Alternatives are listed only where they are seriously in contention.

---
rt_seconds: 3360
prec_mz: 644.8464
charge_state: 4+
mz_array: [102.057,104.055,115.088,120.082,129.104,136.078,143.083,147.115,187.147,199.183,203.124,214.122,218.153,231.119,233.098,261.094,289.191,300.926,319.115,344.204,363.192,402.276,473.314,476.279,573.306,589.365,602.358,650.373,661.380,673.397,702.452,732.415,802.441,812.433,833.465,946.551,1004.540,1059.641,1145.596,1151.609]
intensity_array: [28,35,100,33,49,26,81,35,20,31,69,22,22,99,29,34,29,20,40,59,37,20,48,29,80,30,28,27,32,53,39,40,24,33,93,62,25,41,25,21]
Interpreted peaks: y1 147.115, y2 218.153, y3 289.191, y4 402.276, y5 473.314, y6 602.358, y7 673.397, y8 802.441, y10 1004.540, y11 1151.609, b2 143.083, b3 214.122, y1-H2O 129.104, a2 115.088, imm. E 102.057, imm. F 120.082, imm. Y 136.078
Proposed peptides:
1. AAALLHDVYDDKLFTTEAEALAAK	0.99
Modifications: none
Elemental formula: C116H182N28O38
Error: +15.3 ppm
Bonds covered: 12 of 23
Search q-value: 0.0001
Neutral mass: 2575.356 Da
Likely interfering peptide: MVIITAGMIGVGK (2+, m/z 645.38): b2 231.119, b3 344.204, y7 661.380, y8 732.415, y9 833.465, y10 946.551, y11 1059.641

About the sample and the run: Recorded for this sample: material: bacterial cells; medium: meat simulation medium; time: exponential growth phase. Proteolytic enzyme: trypsin. Run on Q Exactive HF-X, fragmented with HCD.